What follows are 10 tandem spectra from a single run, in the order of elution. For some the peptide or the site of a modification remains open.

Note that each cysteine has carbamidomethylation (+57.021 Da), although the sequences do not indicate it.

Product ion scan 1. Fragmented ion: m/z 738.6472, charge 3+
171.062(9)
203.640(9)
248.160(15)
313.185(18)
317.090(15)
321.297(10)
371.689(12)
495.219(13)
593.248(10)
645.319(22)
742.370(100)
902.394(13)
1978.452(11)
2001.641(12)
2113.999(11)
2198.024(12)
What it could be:
- SSCPSKPSTYGCCPPQGDTK (possible)
Peak annotations:
742.370 y7
645.319 y6
313.185 int. PSK
317.090 b3-H2O
248.160 y2
902.394 y8
495.219 int. PPQGD
371.689 y7^2

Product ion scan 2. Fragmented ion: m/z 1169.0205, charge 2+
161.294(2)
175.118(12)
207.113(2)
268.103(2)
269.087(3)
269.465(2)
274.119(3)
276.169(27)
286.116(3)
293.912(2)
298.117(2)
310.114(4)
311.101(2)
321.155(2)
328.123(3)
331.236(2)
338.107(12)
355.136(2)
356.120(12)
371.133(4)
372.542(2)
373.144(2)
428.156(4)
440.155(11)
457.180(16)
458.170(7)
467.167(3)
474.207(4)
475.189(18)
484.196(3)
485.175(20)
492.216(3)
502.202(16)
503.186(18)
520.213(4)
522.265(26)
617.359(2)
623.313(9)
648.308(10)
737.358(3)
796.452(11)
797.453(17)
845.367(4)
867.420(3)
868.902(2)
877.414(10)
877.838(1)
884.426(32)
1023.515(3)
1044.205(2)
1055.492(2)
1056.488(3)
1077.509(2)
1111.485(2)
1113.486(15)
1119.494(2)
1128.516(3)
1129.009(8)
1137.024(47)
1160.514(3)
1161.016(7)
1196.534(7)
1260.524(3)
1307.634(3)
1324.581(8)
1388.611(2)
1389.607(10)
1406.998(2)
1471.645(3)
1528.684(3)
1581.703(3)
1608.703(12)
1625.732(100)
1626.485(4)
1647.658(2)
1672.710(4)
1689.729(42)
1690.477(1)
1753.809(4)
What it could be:
- GNGGSFKPGFQM[+15.9949]GGDFNTPSYR (confident)
Error: -0.7 ppm | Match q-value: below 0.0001 | Stretches of unproven order: G1-G4, P8-Q11, G13-D15, P19-Y21
Peak annotations:
1625.732 y15-CH4SO
1137.024 p-CH4SO^2
1689.729 y15
884.426 y7
522.265 y4
503.186 b6-NH3
502.202 b6-H2O
1113.486 y10
175.118 y1
356.120 b5-NH3
648.308 b7
1389.607 b15-CH4SO
623.313 y5
1324.581 y12-CH4SO
1161.016 p-NH3^2 iso1
1196.534 y11-CH4SO
845.367 y15^2
520.213 b6
1672.710 y15-NH3
1160.514 p-NH3^2
1528.684 y14-CH4SO
737.358 y6
492.216 a6
286.116 b4
1260.524 y11
269.087 b4-NH3
1077.509 b11
321.155 y2-NH3
373.144 b5
355.136 b5-H2O
268.103 b4-H2O

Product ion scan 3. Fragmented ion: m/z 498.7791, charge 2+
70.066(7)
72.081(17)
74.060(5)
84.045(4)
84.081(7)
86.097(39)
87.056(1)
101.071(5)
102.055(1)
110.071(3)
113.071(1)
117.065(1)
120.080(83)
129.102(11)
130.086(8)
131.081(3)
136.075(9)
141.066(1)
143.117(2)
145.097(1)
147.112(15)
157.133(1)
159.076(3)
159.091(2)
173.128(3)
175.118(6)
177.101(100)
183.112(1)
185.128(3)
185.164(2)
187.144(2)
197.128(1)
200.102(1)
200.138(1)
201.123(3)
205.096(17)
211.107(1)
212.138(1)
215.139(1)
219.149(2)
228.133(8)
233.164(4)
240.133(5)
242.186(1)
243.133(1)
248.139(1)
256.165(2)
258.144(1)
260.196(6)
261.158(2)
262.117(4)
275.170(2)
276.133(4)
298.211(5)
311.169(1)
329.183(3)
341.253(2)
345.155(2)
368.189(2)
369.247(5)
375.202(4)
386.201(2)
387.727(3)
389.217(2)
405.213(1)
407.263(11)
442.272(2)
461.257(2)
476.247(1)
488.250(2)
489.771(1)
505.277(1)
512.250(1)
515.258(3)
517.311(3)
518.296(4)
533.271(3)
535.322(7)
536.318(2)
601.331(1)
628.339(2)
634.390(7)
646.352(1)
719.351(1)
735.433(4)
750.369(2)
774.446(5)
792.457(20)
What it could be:
- GFGTVQFLK (confident)
Error: -0.4 ppm | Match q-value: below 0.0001 | Protein: RRM domain-containing protein (PHATRDRAFT_51303, B7GER2) | Stretches of unproven order: G1-F2
Peak annotations:
177.101 a2
120.080 Imm-F
86.097 Imm-L/I
792.457 y7
72.081 Imm-V
205.096 b2
147.112 y1
407.263 y3
129.102 y1-H2O
228.133 int. VQ
130.086 y1-NH3
634.390 y5
84.081 Imm-K-NH3
535.322 y4
260.196 y2
240.133 int. GTV-H2O
774.446 y7-H2O
74.060 Imm-T
101.071 Imm-Q
518.296 y4-NH3
735.433 y6
262.117 b3
84.045 Imm-Q-NH3
233.164 int. FL-CO
276.133 int. QF
375.202 int. VQF
173.128 int. TV-CO
131.081 int. GT-CO
387.727 y7-H2O^2
159.076 int. GT
201.123 int. TV
517.311 y4-H2O
329.183 int. TVQ
461.257 y8-H2O^2
261.158 int. FL
345.155 b4-H2O
386.201 int. GTVQ
389.217 int. QFL
476.247 int. TVQF
200.138 int. VQ-CO
248.139 int. QF-CO
489.771 p-H2O^2
258.144 int. GTV
311.169 int. TVQ-H2O
183.112 int. TV-H2O
242.186 y2-H2O
719.351 b7-H2O
141.066 int. GT-H2O
405.213 int. FGTV

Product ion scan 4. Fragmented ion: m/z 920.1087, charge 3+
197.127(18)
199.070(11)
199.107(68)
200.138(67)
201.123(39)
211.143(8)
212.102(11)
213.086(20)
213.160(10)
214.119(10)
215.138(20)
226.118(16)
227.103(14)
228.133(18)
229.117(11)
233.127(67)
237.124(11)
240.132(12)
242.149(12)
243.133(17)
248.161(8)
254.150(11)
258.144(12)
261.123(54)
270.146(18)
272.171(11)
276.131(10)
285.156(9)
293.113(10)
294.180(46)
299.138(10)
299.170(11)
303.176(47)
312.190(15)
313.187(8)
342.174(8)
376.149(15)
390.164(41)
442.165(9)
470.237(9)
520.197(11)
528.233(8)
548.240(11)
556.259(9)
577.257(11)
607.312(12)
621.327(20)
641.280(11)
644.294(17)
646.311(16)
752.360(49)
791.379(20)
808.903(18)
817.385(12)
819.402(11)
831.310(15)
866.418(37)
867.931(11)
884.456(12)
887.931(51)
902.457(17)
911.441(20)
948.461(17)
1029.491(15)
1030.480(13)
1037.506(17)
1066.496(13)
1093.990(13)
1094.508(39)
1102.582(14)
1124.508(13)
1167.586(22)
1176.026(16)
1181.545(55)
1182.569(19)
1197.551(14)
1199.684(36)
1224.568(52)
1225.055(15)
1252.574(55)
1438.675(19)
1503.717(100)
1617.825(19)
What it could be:
- TPIPYEYYDLPGSCPRPIESEFK (probable)
Error: +1.7 ppm | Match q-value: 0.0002 | Protein: Transmembrane 9 superfamily member (RabX1, B7G0A0) | Stretches of unproven order: T1-P2, P4-Y5, P11-C14, P15-E21, F22-K23
Peak annotations:
1503.717 y13
199.107 b2
752.360 y13^2
294.180 y2
390.164 int. PYE
866.418 y15^2
808.903 y14^2
831.310 int. PYEYYD
312.190 b3
1029.491 y17^2
1102.582 y9
1093.990 y18^2
556.259 int. PIESE

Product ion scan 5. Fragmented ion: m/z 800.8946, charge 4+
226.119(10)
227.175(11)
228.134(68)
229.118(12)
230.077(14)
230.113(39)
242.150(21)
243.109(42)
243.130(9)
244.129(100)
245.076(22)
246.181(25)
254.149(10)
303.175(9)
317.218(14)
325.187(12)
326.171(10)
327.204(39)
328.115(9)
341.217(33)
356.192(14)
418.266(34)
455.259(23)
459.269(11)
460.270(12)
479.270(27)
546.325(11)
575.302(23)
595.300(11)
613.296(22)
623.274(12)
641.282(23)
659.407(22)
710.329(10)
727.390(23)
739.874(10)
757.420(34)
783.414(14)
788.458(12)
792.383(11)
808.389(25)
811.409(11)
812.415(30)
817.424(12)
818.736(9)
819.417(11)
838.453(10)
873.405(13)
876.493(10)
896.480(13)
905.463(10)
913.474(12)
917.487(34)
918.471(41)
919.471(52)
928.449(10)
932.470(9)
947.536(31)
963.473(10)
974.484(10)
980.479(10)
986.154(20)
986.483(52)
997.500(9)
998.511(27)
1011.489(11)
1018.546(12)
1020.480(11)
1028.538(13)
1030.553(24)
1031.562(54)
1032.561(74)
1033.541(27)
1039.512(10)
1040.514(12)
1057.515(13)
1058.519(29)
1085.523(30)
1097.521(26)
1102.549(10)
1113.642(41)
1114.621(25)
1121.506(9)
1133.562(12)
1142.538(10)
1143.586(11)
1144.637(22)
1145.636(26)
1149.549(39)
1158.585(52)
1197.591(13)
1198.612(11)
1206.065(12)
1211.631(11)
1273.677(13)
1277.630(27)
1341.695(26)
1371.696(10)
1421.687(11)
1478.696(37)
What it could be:
- MIDSSLTHPLFLVMHGGSGSTDEEIQTAVK (probable)
Error: -1.1 ppm | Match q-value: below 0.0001 | Protein: fructose-bisphosphate aldolase (Fba3, B7G4R3) | Stretches of unproven order: M1-I2, D3-H8, P9-M14, G17-S18, G19-S20, T21-D22, V29-K30
Peak annotations:
986.483 y28^3 iso1
1158.585 y22^2
1478.696 y15
917.487 y8
418.266 y4
1277.630 y12
808.389 y16^2
246.181 y2
659.407 y6
986.154 y28^3
317.218 y3
1133.562 y10
788.458 y7
546.325 y5
1421.687 y14
928.449 b26^3
1142.538 b22^2
Likely co-fragmented peptide: VINQILTEIDGVGAR/2 at m/z 799.45, with b3 327.204, b4 455.259, y5 459.269, y10 1030.553

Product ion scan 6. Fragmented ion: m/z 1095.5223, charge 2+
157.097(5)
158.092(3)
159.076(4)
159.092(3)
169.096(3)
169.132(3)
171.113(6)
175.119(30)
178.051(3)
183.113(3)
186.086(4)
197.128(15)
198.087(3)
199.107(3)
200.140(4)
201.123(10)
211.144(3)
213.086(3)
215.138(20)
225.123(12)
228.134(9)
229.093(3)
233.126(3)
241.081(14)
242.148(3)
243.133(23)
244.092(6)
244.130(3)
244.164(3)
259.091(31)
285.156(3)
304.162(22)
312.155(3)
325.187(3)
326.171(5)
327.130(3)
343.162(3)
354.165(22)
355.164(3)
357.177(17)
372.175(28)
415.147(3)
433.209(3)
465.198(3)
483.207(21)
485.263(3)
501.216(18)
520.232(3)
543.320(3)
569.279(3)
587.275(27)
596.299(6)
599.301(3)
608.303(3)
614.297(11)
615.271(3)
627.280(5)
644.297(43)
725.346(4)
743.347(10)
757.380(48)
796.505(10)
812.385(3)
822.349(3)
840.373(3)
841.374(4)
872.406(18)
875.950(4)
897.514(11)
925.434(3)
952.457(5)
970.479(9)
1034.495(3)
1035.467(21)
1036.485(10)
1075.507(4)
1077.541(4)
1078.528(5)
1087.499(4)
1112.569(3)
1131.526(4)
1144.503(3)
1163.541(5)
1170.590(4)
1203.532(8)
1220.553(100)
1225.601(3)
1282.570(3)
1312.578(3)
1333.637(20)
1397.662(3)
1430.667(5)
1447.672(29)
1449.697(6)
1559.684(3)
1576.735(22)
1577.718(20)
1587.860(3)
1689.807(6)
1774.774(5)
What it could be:
- ELEELENIGQYDLGPGEER (probable)
Error: +8.0 ppm | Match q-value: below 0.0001 | Protein: Clp R domain-containing protein (PHATR_25856, B5Y5I5) | Stretches of unproven order: E1-L2, P15-G16
Peak annotations:
1220.553 y11
757.380 y7
644.297 y6
259.091 int. EE
175.119 y1
1447.672 y13
372.175 b3
587.275 y5
243.133 b2
304.162 y2
354.165 b3-H2O
1576.735 y14
483.207 b4-H2O
1035.467 y9
1333.637 y12
215.138 a2
501.216 b4
872.406 y8
357.177 int. LEN
241.081 int. EE-H2O
225.123 b2-H2O
614.297 b5
743.347 b6
228.134 int. NI
970.479 b8
1203.532 y11-NH3
171.113 int. IG
244.092 int. EN
596.299 b5-H2O
1689.807 y15
627.280 y6-NH3
1430.667 y13-NH3
1163.541 y10
952.457 b8-H2O
200.140 int. NI-CO
186.086 int. GQ
725.346 b6-H2O
1559.684 y14-NH3
433.209 y3
840.373 b7-NH3
285.156 int. NIG
158.092 y1-NH3
485.263 int. LEEL
325.187 int. LGPG

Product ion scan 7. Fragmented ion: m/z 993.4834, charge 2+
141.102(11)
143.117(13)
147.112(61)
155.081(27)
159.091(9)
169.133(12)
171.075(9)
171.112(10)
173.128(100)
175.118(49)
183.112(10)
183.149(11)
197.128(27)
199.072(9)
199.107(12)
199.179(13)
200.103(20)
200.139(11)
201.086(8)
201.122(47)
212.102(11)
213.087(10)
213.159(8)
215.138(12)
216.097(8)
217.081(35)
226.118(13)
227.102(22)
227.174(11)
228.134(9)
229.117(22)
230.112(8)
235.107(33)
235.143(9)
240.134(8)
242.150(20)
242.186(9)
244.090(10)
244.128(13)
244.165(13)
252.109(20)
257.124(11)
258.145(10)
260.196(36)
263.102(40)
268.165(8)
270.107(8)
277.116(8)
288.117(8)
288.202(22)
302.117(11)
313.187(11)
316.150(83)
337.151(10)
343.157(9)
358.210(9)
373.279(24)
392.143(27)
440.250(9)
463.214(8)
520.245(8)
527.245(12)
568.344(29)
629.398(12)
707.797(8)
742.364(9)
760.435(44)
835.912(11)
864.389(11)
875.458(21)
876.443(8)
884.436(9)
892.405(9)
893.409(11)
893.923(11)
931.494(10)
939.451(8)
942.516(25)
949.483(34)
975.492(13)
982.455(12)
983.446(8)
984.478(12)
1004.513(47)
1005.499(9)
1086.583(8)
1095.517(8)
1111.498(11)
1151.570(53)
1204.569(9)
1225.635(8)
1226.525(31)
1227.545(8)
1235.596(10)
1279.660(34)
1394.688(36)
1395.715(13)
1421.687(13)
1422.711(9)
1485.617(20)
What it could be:
- SIDFEDKFEDMGAQLIK (confident)
Error: +3.5 ppm | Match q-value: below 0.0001 | Protein: Mitochondria-targeted chaperonin (CPN60_1, B7FQ72) | Stretches of unproven order: S1-I2
Peak annotations:
173.128 a2
316.150 b3
147.112 y1
1151.570 y10
1004.513 y9
201.122 b2
760.435 y7
263.102 int. DF
1394.688 y12
260.196 y2
1279.660 y11
235.107 int. DF-CO
1226.525 b10
392.143 int. DFE
373.279 y3
229.117 int. ID
875.458 y8
200.103 int. AQ
1485.617 b13
242.150 int. QL
199.179 int. LI-CO
244.128 int. DK
629.398 y6
984.478 p-H2O^2
982.455 b8
1111.498 b9
893.409 y15^2
313.187 int. AQL
257.124 int. GAQ
835.912 y14^2
227.174 int. LI
183.112 b2-H2O
242.186 y2-H2O
707.797 b12^2
277.116 int. FE
463.214 b4

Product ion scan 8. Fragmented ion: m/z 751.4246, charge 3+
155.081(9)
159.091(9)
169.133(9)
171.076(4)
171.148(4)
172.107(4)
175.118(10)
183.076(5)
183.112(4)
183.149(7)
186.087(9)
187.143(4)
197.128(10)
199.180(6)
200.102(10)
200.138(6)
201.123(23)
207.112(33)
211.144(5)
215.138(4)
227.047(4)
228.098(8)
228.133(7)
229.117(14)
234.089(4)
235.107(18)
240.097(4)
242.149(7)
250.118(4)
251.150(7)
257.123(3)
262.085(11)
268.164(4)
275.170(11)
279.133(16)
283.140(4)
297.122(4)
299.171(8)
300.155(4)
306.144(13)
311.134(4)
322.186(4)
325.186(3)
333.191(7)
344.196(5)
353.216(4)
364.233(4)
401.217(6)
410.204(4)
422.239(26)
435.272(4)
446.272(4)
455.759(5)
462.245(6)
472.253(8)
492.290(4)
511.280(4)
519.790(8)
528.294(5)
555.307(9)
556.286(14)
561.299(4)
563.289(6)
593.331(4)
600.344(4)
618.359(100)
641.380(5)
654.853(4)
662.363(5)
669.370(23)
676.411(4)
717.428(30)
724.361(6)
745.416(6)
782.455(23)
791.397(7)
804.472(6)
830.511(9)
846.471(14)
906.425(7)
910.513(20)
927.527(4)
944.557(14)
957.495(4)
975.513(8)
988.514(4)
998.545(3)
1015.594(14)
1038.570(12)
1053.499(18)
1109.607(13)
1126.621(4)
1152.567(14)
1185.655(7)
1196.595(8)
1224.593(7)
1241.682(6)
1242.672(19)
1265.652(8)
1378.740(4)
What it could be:
- SFAIHLLQQAQANLVPVFGAK (confident)
Error: +1.9 ppm | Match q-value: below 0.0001 | Protein: Flavin reductase like domain-containing protein (PTTT1_LOCUS22823, A0A8J9S547) | Stretches of unproven order: S1-F2, I4-H5, P16-V17, G19-K21
Peak annotations:
618.359 y6
207.112 a2
717.428 y7
422.239 y4
669.370 b6
201.123 y2-NH3
782.455 b7
910.513 b8
235.107 b2
944.557 y9
556.286 b5
1015.594 y10
306.144 b3
1109.607 b10
1038.570 b9
275.170 y3
197.128 int. VP
200.102 int. QA
555.307 b10^2
830.511 y8
169.133 int. VP-CO
186.087 int. AN
519.790 b9^2
299.171 int. ANL
472.253 int. PVFGA
242.149 int. LQ
228.133 int. NL
251.150 int. IH
745.416 p-H2O^3
401.217 b4-H2O
200.138 y2-H2O
528.294 a5
344.196 int. PVF
455.759 b8^2
641.380 a6
1126.621 y11-NH3
435.272 int. AIHL
364.233 int. IHL
511.280 b9-NH3^2
927.527 y9-NH3
654.853 b12^2
322.186 int. AIH
492.290 int. HLLQ
172.107 int. QA-CO
257.123 int. QQ

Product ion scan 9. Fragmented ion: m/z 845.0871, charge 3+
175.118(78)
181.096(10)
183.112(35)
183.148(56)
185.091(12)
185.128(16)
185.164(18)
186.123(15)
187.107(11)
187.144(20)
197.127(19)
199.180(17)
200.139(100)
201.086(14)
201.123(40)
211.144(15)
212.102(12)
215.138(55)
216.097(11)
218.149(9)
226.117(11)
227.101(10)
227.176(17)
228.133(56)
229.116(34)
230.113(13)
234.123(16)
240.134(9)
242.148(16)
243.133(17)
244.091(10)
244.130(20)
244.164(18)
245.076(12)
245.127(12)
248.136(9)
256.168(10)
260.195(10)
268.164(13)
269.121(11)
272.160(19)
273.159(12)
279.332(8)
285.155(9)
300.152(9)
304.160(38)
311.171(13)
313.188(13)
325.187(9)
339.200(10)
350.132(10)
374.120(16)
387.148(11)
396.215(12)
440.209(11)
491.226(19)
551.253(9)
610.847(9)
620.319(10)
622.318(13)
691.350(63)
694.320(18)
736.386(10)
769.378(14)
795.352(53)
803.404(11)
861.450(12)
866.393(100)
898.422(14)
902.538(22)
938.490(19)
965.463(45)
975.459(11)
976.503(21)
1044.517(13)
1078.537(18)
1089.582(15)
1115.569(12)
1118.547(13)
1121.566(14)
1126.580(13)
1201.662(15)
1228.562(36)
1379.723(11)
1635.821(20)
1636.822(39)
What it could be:
- NIM[+15.9949]ASLDHPFVVDLVATFQDER (probable)
Error: +3.0 ppm | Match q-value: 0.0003 | Protein: Uncharacterized protein (PTTT1_LOCUS3872, A0A8J9X0I1) | Stretches of unproven order: N1-I2, M3-A4, S5-H8, P9-D13, F18-D20
Peak annotations:
200.139 a2
866.393 y7
175.118 y1
228.133 b2
795.352 y6
965.463 y8
1636.822 y14 iso1
304.160 y2
1635.821 y14
272.160 int. ASL
1078.537 y9
694.320 y5
1044.517 y18^2
311.171 b3-CH4SO

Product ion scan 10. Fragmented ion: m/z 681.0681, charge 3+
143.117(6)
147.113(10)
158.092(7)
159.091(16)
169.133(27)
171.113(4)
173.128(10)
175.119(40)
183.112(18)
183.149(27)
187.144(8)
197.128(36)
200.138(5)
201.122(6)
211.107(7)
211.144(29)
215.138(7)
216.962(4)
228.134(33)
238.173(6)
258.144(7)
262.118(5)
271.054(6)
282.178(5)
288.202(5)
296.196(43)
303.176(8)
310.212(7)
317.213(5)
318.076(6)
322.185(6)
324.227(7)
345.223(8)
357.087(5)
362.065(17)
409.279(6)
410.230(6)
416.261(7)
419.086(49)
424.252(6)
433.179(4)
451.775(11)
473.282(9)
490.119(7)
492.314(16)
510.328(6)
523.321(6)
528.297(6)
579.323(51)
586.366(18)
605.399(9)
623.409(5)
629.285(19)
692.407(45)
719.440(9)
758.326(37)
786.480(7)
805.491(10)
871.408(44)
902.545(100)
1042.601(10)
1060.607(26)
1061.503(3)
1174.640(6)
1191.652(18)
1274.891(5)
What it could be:
- INPVVLTLMGTPLIYLGAR (confident)
Error: +0.9 ppm | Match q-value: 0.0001 | Protein: Uncharacterized protein (PTTT1_LOCUS765, A0A8J9WZ54) | Stretches of unproven order: I1-N2, P3-V4, L6-L8, G10-T11, G17-A18
Peak annotations:
902.545 y8
579.323 y5
692.407 y6
296.196 int. PVV
175.119 y1
197.128 int. PV
228.134 b2
211.144 int. PL
169.133 int. PV-CO
183.149 int. PL-CO
1060.607 y10
1191.652 y11
451.775 y8^2
805.491 y7
1042.601 y10-H2O
719.440 b7-H2O
187.144 int. LT-CO
303.176 y3
215.138 int. LT
324.227 int. PLI
211.107 b2-NH3
416.261 y4
158.092 y1-NH3
424.252 b4
143.117 int. LG-CO
523.321 b5
510.328 int. PVVLT
409.279 int. PVVL
623.409 int. PVVLTL
200.138 a2
171.113 int. LG

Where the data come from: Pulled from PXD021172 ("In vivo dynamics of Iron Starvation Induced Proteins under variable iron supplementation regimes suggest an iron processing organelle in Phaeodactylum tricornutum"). This one is from Phaeodactylum tricornutum. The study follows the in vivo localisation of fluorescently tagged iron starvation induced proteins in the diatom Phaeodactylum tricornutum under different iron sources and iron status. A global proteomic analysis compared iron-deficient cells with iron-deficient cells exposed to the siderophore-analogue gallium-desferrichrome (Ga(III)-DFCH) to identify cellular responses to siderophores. Conditions of this sample: material: cells. The proteins were cleaved with trypsin. Source instrument: Q Exactive Plus.